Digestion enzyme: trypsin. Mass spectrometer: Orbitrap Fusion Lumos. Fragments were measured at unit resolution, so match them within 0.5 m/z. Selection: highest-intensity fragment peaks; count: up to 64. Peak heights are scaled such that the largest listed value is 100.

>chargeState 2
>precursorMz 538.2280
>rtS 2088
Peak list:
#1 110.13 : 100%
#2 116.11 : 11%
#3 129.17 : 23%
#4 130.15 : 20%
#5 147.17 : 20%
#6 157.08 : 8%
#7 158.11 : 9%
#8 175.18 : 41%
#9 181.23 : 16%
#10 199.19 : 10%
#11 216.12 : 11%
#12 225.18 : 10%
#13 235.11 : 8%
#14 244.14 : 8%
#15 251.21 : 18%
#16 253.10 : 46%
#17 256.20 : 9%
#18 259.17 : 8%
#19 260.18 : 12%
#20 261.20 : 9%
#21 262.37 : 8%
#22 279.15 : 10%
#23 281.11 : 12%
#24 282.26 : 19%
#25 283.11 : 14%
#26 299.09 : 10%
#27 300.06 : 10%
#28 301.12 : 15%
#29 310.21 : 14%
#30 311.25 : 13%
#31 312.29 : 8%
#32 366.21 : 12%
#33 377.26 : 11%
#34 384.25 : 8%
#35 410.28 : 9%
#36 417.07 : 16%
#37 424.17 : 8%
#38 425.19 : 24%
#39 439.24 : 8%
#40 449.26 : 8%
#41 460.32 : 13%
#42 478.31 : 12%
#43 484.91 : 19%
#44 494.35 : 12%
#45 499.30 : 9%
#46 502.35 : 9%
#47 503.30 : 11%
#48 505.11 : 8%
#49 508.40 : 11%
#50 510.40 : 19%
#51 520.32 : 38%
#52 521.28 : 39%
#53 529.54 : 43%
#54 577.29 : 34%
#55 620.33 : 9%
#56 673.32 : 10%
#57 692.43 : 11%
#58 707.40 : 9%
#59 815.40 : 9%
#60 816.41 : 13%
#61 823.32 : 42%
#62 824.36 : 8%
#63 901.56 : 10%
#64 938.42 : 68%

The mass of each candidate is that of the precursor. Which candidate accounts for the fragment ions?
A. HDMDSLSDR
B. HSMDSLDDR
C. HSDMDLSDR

The answer is A. Matching b and y ions: 10 for A, 6 for B and 5 for C.

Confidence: near certain, 99%
Matched peaks: 157.08 is y1-H2O, 158.11 is y1-NH3, 175.18 is y1, 225.18 is a2, 235.11 is b2-H2O, 253.10 is b2, 366.21 is b3-H2O, 377.26 is y3, 384.25 is b3, 499.30 is b4, 529.54 is prec-H2O++, 577.29 is y5, 692.43 is y6, 823.32 is y7, 824.36 is y7 isotope, 938.42 is y8